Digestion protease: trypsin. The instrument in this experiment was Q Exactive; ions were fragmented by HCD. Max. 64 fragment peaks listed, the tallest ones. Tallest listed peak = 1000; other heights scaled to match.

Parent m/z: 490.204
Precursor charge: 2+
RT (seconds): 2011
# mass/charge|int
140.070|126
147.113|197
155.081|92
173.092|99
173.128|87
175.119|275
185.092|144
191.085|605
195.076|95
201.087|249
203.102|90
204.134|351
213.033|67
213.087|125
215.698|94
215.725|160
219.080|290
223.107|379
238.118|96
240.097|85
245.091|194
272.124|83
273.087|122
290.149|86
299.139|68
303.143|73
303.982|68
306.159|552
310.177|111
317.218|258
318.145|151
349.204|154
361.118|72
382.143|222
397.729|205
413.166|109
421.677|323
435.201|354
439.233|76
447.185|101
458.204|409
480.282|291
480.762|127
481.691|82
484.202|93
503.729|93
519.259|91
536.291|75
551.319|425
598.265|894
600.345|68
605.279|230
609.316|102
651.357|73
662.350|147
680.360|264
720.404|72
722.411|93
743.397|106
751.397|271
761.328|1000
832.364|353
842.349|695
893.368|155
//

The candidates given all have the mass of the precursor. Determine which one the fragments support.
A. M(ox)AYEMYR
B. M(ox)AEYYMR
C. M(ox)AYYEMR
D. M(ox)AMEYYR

M(ox)AYYEMR, option C.

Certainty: high, 99%
Fragment annotation: {"b2-CH4SO": 155.081, "y1": 175.119, "a2": 191.085, "b2": 219.080, "y2": 306.159, "b3-CH4SO": 318.145, "b3": 382.143, "y3": 435.201, "p-CH4SO(2+)": 458.204, "p-NH3(2+)": 481.691, "y4": 598.265, "y5": 761.328, "y6": 832.364}